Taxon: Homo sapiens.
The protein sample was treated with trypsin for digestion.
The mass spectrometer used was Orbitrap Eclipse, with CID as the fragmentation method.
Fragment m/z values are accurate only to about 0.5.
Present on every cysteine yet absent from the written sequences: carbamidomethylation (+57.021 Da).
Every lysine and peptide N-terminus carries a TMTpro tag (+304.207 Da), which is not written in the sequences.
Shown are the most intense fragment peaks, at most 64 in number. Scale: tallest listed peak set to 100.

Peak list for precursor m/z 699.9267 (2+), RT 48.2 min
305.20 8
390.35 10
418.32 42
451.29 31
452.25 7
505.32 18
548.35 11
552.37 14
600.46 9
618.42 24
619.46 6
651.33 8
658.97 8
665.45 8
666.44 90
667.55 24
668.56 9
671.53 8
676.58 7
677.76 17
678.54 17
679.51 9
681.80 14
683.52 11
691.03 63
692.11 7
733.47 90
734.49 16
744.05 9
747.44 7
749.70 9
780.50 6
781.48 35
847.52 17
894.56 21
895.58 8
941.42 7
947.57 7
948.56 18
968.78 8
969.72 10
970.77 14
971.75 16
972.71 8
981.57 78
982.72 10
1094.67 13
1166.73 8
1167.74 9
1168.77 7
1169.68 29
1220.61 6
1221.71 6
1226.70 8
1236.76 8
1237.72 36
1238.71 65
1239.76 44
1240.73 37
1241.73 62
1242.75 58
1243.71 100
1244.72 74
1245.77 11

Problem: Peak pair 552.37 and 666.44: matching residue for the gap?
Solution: A gap of 114.07 fits asparagine (N), residue mass 114.04.

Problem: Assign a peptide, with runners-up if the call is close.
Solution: {"LSLDNTK": 0.99}

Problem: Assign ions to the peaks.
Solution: 733.47 = b4 | 666.44 = y3 | 981.57 = y6 | 691.03 = prec-H2O++ | 418.32 = b1 | 781.48 = y4 | 451.29 = y1 | 618.42 = b3 | 667.55 = y3 iso1 | 894.56 = y5 | 505.32 = b2 | 948.56 = b6 | 847.52 = b5 | 734.49 = b4 iso1 | 552.37 = y2 | 390.35 = a1 | 982.72 = y6 iso1 | 600.46 = b3-H2O | 895.58 = y5 iso1 | 452.25 = y1 iso1 | 619.46 = b3 iso1

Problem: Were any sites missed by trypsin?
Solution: None.

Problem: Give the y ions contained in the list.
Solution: y1, y2, y3, y4, y5 and y6.

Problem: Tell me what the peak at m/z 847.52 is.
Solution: At m/z 847.52 the ion is b5, which denotes the first 5 residues (LSLDN), charge 1+.

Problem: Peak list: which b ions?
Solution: b1, b2, b3, b4, b5 and b6.